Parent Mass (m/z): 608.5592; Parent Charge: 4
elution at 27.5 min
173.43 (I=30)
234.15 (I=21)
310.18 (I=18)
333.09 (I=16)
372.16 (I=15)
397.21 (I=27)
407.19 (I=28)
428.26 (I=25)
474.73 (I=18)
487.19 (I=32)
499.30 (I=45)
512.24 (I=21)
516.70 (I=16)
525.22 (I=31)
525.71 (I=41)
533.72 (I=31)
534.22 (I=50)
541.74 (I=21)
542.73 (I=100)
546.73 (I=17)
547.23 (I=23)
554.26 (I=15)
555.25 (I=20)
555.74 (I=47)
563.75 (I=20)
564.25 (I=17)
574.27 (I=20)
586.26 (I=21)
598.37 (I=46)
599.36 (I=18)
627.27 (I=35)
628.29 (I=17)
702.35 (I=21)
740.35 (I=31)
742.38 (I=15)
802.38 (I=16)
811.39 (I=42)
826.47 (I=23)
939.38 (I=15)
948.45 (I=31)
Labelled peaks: {"234.15": "y2", "333.09": "internal C(+57.02)GD", "397.21": "y3", "474.73": "y8(2+)", "512.24": "y4", "574.27": "b5", "627.27": "y5", "702.35": "b6", "740.35": "y6", "742.38": "b13(2+)", "811.39": "y7", "948.45": "y8"}
Leading candidate: KIC(+57.02)GDKPLAC(+57.02)NILHALN(+0.98)DYSK
Chance of being right: 0.45
Also possible: KIC(+57.02)GDKPLAC(+57.02)NILHAIN(+0.98)DYSK - 0.45

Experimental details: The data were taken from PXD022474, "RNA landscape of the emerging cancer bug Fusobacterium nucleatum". Organism(s): Fusobacterium nucleatum subsp. nucleatum ATCC 23726. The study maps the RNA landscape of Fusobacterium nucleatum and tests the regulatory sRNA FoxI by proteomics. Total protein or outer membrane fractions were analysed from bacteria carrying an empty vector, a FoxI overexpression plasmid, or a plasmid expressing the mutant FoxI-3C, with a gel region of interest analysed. Sample details: strain: ATCC 23726. Proteolysis: trypsin. MS/MS on Orbitrap Fusion, fragmentation by HCD.